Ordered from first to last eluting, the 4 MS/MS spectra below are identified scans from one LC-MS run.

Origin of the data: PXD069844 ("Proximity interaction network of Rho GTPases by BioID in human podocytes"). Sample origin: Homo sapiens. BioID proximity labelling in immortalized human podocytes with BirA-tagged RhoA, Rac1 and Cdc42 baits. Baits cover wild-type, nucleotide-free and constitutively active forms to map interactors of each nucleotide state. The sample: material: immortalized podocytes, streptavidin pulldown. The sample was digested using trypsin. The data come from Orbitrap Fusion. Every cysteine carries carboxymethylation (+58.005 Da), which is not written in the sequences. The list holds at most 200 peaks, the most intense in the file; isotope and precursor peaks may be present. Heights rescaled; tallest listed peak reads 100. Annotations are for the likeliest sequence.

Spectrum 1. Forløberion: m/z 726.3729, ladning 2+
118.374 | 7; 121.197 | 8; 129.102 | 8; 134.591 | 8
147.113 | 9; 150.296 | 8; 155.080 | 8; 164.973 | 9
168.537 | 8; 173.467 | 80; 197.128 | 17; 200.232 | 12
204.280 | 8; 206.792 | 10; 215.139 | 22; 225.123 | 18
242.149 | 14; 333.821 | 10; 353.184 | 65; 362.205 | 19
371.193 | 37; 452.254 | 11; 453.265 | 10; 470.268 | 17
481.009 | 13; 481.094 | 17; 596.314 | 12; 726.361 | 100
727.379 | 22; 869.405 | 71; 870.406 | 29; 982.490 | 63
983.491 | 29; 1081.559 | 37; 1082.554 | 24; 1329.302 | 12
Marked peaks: 869.405 = y7; 353.184 = b3-H2O; 982.490 = y8; 1081.559 = y9; 371.193 = b3; 870.406 = y7 13C; 983.491 = y8 13C; 1082.554 = y9 13C; 215.139 = a2; 362.205 = y3; 225.123 = b2-H2O; 470.268 = b4; 242.149 = internal LQ; 596.314 = y10-H2O^2; 452.254 = b4-H2O; 147.113 = y1; 129.102 = y1-H2O
Sequences that fit: {"ELQVLSEQYSQK": 0.90}
Molecular formula: C63H102N16O23
Mass error: +0.6 ppm
Protein's organism: Homo sapiens
Observed mass: 1450.731 Da
Order not fixed by the main ion series: E1-Q3, S6-Y9, S10-Q11

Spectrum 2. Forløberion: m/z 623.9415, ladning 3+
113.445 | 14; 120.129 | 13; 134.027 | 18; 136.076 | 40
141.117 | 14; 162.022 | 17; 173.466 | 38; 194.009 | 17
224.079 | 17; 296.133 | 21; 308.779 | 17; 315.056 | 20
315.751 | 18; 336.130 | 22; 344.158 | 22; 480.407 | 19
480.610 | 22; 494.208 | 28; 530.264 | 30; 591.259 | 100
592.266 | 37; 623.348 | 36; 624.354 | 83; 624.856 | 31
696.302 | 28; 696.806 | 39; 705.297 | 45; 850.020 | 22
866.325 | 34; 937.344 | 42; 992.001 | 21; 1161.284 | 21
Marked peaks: 591.259 = y5; 705.297 = y6; 937.344 = y8; 136.076 = imm Y; 592.266 = y5 13C; 866.325 = y7; 530.264 = b5-H2O; 494.208 = y4; 336.130 = y2; 296.133 = y5^2
Sequences that fit: {"SPYTVTVGQACNPSACR": 0.90}
Molecular formula: C76H120N22O29S2
Mass error: -0.3 ppm
Protein's organism: Homo sapiens
Observed mass: 1868.803 Da
Order not fixed by the main ion series: S1-Q9, S14-A15, C16-R17

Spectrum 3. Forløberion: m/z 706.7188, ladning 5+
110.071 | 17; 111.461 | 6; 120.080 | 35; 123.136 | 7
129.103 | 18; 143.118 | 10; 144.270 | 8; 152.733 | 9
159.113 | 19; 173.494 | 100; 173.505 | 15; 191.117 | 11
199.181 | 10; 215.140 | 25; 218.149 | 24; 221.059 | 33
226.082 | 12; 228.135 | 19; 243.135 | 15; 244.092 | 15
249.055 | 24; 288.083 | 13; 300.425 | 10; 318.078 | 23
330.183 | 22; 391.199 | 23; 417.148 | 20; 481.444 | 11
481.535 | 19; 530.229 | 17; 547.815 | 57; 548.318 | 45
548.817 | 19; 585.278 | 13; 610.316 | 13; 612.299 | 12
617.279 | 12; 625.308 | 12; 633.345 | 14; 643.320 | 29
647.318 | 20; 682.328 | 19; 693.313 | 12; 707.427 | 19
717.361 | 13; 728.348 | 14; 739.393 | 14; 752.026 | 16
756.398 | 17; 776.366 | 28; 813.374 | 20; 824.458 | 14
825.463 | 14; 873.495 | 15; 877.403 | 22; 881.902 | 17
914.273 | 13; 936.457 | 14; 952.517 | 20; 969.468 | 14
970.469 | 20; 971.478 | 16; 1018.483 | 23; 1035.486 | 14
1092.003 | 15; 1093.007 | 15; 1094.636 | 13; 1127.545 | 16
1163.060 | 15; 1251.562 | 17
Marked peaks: 120.080 = imm F; 221.059 = a2; 249.055 = b2; 218.149 = y2; 391.199 = internal AAFT; 1018.483 = y18^2; 318.078 = b3-H2O; 417.148 = b4-H2O; 813.374 = y14^2; 682.328 = y6; 129.103 = y1-H2O; 110.071 = imm H; 881.902 = y15^2; 530.229 = b5-H2O; 1127.545 = y20^2; 752.026 = y20^3; 1163.060 = y21^2; 1092.003 = y19^2; 728.348 = y19^3; 585.278 = y5; 288.083 = internal DDG
Sequences that fit: {"SCSVIEDDGLQAAFTTAHELGHVFNM[Oxidation]PHDDAK": 0.90}
Molecular formula: C150H225N41O54S2
Mass error: +0.4 ppm
Protein's organism: Homo sapiens
Observed mass: 3528.558 Da
Order not fixed by the main ion series: S1-C2, S3-Q11, T15-A17, E19-M26, H28-D30, A31-K32

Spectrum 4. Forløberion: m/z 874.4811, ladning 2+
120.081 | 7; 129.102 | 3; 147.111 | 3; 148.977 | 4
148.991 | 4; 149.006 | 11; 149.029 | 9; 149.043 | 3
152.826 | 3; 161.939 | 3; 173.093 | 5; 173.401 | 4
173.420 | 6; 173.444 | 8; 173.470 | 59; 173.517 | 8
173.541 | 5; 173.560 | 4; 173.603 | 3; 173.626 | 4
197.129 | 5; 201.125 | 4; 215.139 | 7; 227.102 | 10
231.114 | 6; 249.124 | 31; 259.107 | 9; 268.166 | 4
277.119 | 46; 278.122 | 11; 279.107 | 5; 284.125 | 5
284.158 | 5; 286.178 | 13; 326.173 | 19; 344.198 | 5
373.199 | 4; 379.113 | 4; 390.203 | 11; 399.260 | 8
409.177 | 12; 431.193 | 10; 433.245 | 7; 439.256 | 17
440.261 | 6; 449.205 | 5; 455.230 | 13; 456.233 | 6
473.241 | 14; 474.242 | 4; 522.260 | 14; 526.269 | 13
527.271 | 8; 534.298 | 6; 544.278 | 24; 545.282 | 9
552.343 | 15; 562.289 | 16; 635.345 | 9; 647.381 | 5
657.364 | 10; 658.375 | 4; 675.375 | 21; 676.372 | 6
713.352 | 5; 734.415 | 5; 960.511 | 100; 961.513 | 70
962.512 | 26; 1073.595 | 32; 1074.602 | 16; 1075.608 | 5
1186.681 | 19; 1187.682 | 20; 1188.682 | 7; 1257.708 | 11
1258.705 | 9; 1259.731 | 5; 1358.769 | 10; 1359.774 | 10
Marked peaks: 960.511 = y8; 961.513 = y8 13C; 277.119 = b2; 1073.595 = y9; 249.124 = a2; 962.512 = y8 13C2; 544.278 = b5-H2O; 675.375 = b6; 1187.682 = y10 13C; 1186.681 = y10; 326.173 = internal PEV; 439.256 = internal IPEV; 1074.602 = y9 13C; 562.289 = b5; 552.343 = internal PEVIL; 473.241 = b4-H2O; 522.260 = y4; 286.178 = internal ITA; 409.177 = y3; 278.122 = b2 13C; 1257.708 = y11; 390.203 = b3; 1359.774 = y12 13C; 1358.769 = y12; 227.102 = internal PE; 657.364 = b6-H2O; 1258.705 = y11 13C; 545.282 = b5-H2O 13C; 259.107 = b2-H2O; 635.345 = y5; 399.260 = internal ITAL; 1188.682 = y10 13C2; 120.081 = imm F; 215.139 = internal IT; 433.245 = internal FITA; 676.372 = b6 13C; 440.261 = internal IPEV 13C; 647.381 = a6; 173.093 = internal TA; 734.415 = y6; 197.129 = internal IT-H2O; 713.352 = internal PEVILC; 1075.608 = y9 13C2; 474.242 = b4-H2O 13C; 268.166 = internal ITA-H2O; 147.111 = y1; 129.102 = y1-H2O
Sequences that fit: {"EFITALIPEVILCTK": 0.99}
Molecular formula: C81H134N16O24S
Mass error: -0.1 ppm
Protein's organism: Homo sapiens
Observed mass: 1746.948 Da
Order not fixed by the main ion series: E1-F2, P8-E9, C13-T14